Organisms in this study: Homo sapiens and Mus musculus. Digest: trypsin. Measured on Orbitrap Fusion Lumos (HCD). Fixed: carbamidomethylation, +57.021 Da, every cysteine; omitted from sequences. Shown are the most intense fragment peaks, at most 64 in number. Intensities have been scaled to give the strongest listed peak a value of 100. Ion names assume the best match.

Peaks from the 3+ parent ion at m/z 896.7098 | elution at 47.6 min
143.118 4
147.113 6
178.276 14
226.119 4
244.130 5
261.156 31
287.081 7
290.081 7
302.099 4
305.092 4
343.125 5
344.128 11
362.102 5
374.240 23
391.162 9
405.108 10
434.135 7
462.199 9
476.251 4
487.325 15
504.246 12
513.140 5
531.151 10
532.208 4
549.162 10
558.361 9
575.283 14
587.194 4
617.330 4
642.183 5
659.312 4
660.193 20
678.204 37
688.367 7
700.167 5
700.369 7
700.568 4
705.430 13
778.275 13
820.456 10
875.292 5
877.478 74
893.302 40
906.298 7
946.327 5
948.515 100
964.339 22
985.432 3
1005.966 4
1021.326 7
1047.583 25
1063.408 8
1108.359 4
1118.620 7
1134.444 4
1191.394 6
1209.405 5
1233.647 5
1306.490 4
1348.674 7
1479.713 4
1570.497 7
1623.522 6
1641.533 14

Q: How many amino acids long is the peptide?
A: It contains 25 residues.

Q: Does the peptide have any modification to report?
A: No, nothing to report.

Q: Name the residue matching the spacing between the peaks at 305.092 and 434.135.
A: Delta = 129.043; match: glutamate (E) (residue mass 129.043).

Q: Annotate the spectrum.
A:
147.113,y1 +K
261.156,y2 +N
374.240,y3 +I
487.325,y4 +L
558.361,y5 +A
705.430,y6 +F
820.456,y7 +D
877.478,y8 +G
948.515,y9 +A
1047.583,y10 +V
1118.620,y11 +A
1233.647,y12 +D
617.330,y12^2+
1348.674,y13 +D
1479.713,y14 +M
1005.966,y19^2+
305.092,b3 +GSC
434.135,b4 +E
549.162,b5 +D
678.204,b6 +E
906.298,b8 +PM
1021.326,b9 +D
1108.359,b10 +S
1209.405,b11 +T
1570.497,b14 +MDD
1641.533,b15 +A
244.130,y2-NH3
287.081,b3-H2O
531.151,b5-H2O
660.193,b6-H2O
1191.394,b11-H2O
1623.522,b15-H2O
290.081,int CE
302.099,int DDA
344.128,int PMD
362.102,int MDD
391.162,int AGDF
405.108,int CED
532.208,int PMDST

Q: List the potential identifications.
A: GSCEDEPMDSTMDDAVAGDFALINK, probability 99%

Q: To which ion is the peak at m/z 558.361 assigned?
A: The ion y5 accounts for m/z 558.361: the last 5 residues (ALINK), charge 1+.

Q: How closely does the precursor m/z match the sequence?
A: Referenced to the computed m/z of 896.7085, the error is +1.4 ppm.

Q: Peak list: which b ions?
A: b3, b4, b5, b6, b8, b9, b10, b11, b14 and b15.